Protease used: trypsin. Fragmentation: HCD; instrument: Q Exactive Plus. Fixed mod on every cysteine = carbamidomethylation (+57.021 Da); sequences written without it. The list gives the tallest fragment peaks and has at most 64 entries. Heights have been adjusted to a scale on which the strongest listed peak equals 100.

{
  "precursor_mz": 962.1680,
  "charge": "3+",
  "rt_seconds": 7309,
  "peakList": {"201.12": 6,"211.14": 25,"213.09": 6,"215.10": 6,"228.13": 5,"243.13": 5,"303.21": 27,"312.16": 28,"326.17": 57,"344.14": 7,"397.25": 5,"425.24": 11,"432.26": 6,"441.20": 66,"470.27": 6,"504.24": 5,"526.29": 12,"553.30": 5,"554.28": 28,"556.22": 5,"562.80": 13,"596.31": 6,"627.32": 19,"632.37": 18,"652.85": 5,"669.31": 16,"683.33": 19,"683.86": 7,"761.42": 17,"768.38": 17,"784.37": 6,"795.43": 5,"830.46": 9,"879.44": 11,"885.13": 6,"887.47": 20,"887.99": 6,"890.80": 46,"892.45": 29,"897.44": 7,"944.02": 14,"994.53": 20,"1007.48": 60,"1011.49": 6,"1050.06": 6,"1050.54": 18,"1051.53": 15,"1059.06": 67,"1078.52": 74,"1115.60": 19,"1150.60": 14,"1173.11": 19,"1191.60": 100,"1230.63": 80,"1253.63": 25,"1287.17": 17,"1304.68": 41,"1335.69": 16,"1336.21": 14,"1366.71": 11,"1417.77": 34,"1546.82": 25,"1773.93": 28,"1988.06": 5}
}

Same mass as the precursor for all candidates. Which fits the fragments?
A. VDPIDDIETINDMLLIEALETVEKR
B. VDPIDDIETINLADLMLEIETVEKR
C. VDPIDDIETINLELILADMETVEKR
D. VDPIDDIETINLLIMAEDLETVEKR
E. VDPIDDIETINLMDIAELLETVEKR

C. How many b and y ions does each candidate match? 21 for A, 22 for B, 30 for C, 22 for D and 22 for E.

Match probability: 99%
Annotated peaks: internal-TV at 201.12 | internal-PI at 211.14 | internal-DP at 213.09 | b2+ at 215.10 | internal-IN at 228.13 | internal-IE at 243.13 | y2+ at 303.21 | b3+ at 312.16 | internal-DPI at 326.17 | internal-IDD at 344.14 | a4+ at 397.25 | b4+ at 425.24 | y3+ at 432.26 | internal-DPID at 441.20 | y8++ at 504.24 | internal-PIDDI at 554.28 | y10++ at 596.31 | y5+ at 632.37 | y11++ at 652.85 | y6+ at 761.42 | b7+ at 768.38 | y14++ at 830.46 | y15++ at 887.47 | y23+++ at 890.80 | y7+ at 892.45 | y16++ at 944.02 | y17++ at 994.53 | y8+ at 1007.48 | y18-H2O++ at 1050.06 | y18-NH3++ at 1050.54 | y18++ at 1059.06 | y9+ at 1078.52 | y19++ at 1115.60 | y20++ at 1173.11 | y10+ at 1191.60 | y21++ at 1230.63 | y22++ at 1287.17 | y11+ at 1304.68 | y23++ at 1335.69 | y12+ at 1417.77 | y13+ at 1546.82 | y15+ at 1773.93 | y17+ at 1988.06